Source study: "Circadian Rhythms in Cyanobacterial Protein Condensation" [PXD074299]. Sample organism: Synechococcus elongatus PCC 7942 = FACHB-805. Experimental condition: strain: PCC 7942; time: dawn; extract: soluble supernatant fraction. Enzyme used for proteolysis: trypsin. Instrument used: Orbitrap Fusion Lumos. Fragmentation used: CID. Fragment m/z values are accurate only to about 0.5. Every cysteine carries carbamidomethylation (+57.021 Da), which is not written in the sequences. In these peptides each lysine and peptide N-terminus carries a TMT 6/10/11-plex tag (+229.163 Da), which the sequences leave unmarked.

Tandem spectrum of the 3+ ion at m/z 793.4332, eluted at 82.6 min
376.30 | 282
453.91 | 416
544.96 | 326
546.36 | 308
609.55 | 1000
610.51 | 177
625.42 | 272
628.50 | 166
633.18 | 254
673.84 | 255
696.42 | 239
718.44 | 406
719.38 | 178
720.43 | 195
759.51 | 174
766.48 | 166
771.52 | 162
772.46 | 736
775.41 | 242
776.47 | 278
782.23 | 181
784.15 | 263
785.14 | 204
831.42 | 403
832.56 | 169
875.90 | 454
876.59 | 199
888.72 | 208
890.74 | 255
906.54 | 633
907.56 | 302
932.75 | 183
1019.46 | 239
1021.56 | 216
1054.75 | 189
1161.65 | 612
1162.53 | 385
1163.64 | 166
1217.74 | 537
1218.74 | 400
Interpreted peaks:
453.91  y8^2
609.55  y11^2
625.42  y5
673.84  y12^2
696.42  y6
718.44  b4
719.38  b4 isotope
776.47  b12-H2O^2
831.42  b5 or y15^2
906.54  y8
907.56  y8 isotope
1021.56  y9
1161.65  b8
1162.53  b8 isotope
1217.74  y11
1218.74  y11 isotope
Proposed sequence: M(+15.99)DILINSEPVDPLATIVHR, 0.90
Mods: oxidation on M1
Chemical formula: C102[13C]4H177N26[15N]O32S
Intensity explained: 53%
Bonds covered: 7 of 18
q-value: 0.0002
Precursor neutral mass: 2377.278 Da
Order taken from the database: M1-L4, I5-S7, P9-V10, P12-L13, T15-R19